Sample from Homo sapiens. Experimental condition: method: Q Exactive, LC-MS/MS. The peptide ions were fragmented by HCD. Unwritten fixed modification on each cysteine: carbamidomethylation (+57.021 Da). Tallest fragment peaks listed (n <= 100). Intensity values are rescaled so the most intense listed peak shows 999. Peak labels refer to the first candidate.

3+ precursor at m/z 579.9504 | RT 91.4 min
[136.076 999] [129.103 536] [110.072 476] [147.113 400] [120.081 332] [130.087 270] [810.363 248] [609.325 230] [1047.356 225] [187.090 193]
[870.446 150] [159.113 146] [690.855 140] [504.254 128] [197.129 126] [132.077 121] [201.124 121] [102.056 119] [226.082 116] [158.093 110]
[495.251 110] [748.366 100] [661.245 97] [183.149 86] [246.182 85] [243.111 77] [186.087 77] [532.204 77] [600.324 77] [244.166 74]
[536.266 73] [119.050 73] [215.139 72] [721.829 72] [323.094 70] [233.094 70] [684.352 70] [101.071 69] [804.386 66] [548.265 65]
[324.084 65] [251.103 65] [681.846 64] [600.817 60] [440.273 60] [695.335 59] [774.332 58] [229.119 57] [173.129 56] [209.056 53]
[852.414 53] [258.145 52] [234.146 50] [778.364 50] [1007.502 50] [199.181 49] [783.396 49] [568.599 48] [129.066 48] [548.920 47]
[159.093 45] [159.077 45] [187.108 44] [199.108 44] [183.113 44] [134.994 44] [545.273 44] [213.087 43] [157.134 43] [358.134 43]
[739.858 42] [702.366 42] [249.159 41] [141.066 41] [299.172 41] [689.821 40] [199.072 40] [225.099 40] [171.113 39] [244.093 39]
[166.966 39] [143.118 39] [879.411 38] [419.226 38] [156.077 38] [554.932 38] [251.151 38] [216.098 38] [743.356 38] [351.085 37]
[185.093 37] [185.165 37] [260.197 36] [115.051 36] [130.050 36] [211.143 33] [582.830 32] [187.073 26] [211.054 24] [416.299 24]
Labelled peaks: 147.113 y1 +K; 440.273 y3 +RH; 684.352 y5 +ED; 870.446 y7 +SV; 1007.502 y8 +H; 504.254 y8^2; 609.325 y10^2 +PI; 690.855 y11^2 +Y; 748.366 y12^2 +D; 243.111 b2 +NQ; 358.134 b3 +D; 129.103 y1-H2O; 130.087 y1-NH3; 495.251 y8-H2O^2; 600.324 y10-H2O^2; 600.817 y10-NH3^2; 681.846 y11-H2O^2; 739.858 y12-NH3^2; 225.099 b2-H2O; 226.082 b2-NH3; 101.071 imm(Q); 102.056 imm(E); 110.072 imm(H); 136.076 imm(Y)
Best candidate: NQDYPIHSVEDRHK, probability 0.99
Calculated monoisotopic mass: 1736.8230 Da
Precursor error: +3.6 ppm
Intensity explained: 47%
Taxon: Homo sapiens
Neutral mass: 1736.829 Da